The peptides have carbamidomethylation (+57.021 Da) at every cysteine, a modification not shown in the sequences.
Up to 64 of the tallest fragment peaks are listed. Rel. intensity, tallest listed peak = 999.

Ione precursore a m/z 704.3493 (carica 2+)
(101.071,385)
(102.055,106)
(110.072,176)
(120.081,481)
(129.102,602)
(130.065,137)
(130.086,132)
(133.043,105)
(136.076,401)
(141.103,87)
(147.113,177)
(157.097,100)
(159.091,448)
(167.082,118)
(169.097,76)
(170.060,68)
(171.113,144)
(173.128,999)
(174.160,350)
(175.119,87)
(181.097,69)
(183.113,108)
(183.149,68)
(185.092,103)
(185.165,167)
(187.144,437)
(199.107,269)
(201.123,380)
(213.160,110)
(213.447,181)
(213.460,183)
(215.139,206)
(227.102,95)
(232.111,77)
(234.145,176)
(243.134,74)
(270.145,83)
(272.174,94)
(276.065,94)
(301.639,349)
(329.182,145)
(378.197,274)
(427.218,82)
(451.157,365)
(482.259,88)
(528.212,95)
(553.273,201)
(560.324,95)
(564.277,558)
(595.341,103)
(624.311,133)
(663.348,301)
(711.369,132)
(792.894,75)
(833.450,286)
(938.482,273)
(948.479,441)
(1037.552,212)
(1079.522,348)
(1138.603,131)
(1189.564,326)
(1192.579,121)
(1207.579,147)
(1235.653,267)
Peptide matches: {"TVQMDGLVWGSSK": "firm, 99%"}
Chemical formula: C61H98N16O20S
Share of listed intensity explained: 45%
Observed mass: 1406.684 Da
Ions assigned:
| m/z | ion |
|---|---|
| 147.113 | y1 |
| 234.145 | y2 |
| 378.197 | y4 |
| 564.277 | y5 |
| 663.348 | y6 |
| 833.450 | y8 |
| 948.479 | y9 |
| 1079.522 | y10 |
| 1207.579 | y11 |
| 201.123 | b2 |
| 329.182 | b3 |
| 129.102 | y1-H2O |
| 130.086 | y1-NH3 |
| 1189.564 | y11-H2O |
| 183.113 | b2-H2O |
| 173.128 | a2 |
| 101.071 | Q immonium |
| 159.091 | W immonium |

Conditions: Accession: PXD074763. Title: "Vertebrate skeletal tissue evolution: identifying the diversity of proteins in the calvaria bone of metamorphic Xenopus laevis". Sample species: Xenopus laevis. Protease for the digest: trypsin. Measured on Q Exactive HF-X. Note that fragments of known charge are reported as if singly charged.